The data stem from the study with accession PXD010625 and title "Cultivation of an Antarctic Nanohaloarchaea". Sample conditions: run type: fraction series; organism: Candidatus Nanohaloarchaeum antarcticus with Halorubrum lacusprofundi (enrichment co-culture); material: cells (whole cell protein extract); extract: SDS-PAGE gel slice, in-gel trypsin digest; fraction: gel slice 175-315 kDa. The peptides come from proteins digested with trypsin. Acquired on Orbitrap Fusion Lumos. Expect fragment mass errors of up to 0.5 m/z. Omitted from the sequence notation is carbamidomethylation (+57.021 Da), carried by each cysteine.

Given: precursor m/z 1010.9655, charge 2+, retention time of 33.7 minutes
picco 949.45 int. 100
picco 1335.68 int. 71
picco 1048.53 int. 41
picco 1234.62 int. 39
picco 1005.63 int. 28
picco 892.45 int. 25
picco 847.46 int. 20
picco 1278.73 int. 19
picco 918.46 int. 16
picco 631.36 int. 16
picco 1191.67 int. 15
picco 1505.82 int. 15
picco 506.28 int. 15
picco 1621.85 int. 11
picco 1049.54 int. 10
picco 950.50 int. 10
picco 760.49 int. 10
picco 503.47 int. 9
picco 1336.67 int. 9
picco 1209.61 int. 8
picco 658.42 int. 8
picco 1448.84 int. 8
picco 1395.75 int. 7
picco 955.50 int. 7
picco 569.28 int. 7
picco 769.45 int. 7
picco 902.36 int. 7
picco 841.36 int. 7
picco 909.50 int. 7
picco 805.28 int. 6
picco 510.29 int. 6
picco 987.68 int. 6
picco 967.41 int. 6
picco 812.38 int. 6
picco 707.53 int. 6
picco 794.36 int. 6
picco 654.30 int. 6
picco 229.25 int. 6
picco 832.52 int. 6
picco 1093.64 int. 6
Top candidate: VEATDGITWVGPSSDAMER
Est. probability: 99%
Modifications: none
Formula: C85H133N23O32S
Theoretical neutral mass: 2019.9208 Da
Precursor mass error: -2.1 ppm
Share of listed intensity explained: 61%
Bond coverage: 9 of 18
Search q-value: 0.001
Order not shown by the fragments: V1-E2, A3-D5, P12-D15, A16-R19
Labelled peaks: 949.45 = y9; 1335.68 = y12; 1048.53 = y10; 1234.62 = y11; 892.45 = y8; 1505.82 = y14; 506.28 = y4; 1049.54 = y10 isotope; 950.50 = y9 isotope; 1336.67 = y12 isotope; 1209.61 = b12-NH3; 658.42 = a7; 1448.84 = y13; 955.50 = b9-H2O; 769.45 = b8-H2O; 229.25 = b2